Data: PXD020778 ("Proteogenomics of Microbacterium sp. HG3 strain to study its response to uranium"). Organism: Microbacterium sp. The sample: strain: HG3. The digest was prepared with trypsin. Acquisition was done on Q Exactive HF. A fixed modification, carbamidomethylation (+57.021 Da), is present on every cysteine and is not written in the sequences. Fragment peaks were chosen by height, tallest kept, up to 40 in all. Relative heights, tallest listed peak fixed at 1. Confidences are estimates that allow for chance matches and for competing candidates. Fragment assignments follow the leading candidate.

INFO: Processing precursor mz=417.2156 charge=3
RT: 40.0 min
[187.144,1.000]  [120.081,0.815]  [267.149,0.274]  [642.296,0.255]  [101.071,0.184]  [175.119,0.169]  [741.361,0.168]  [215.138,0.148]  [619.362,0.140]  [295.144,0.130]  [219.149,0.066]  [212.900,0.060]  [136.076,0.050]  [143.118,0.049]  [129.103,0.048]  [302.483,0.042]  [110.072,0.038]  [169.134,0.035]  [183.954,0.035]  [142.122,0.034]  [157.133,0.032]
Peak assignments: 110.072 (H immonium), 120.081 (F immonium), 175.119 (y1), 187.144 (a2), 215.138 (b2), 267.149 (int(FF-CO)), 295.144 (int(FF)), 642.296 (y5), 741.361 (y6)
Likeliest peptide: TLFFVSHNER
Reliability: 0.90
Molecular formula: C57H84N16O16 | Theoretical neutral mass: 1248.6251 Da | Mass error: -0.1 ppm | Explained intensity: 79% | Protein: ABC transporter ATP-binding protein (NMQ05_11410, A0ACD4B2B2) | Neutral mass: 1248.625 Da